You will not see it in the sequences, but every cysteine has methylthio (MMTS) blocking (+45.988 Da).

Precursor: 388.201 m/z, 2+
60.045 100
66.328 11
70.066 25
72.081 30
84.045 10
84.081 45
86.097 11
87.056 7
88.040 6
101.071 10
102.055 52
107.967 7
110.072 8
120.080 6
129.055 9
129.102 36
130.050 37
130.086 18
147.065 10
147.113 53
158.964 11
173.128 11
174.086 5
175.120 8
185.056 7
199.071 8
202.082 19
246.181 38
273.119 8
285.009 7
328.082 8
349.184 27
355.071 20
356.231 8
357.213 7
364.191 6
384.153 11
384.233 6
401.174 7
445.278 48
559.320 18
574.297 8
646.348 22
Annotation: 60.045 is immonium S; 72.081 is immonium V; 84.045 is immonium Q-NH3; 84.081 is immonium K-NH3; 87.056 is immonium N; 101.071 is immonium Q; 102.055 is a1; 129.102 is y1-H2O; 130.050 is b1; 130.086 is y1-NH3; 147.113 is y1; 174.086 is internal SN-CO; 199.071 is b2-H2O; 202.082 is internal SN; 246.181 is y2; 273.119 is internal SNA; 356.231 is y3-H2O; 357.213 is y3-NH3; 384.153 is b4-H2O; 445.278 is y4; 559.320 is y5; 646.348 is y6
Candidate: [Acetyl]-SSNAQVK
How sure: firm, 99%
Formula: C31H54N10O13
Calculated mass: 774.3872 Da
Backbone bonds with an ion: 5 of 6
Organism: Saccharomyces cerevisiae
Neutral mass: 774.387 Da
Residues whose order the peaks leave open: A4-Q5

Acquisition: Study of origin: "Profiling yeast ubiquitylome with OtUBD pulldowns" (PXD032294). Species: Saccharomyces cerevisiae. The sample: material: whole cell lysate, affinity pulldown eluate; medium: YPD; time: mid-exponential phase. Enzyme used for proteolysis: trypsin. Instrument used: Q Exactive.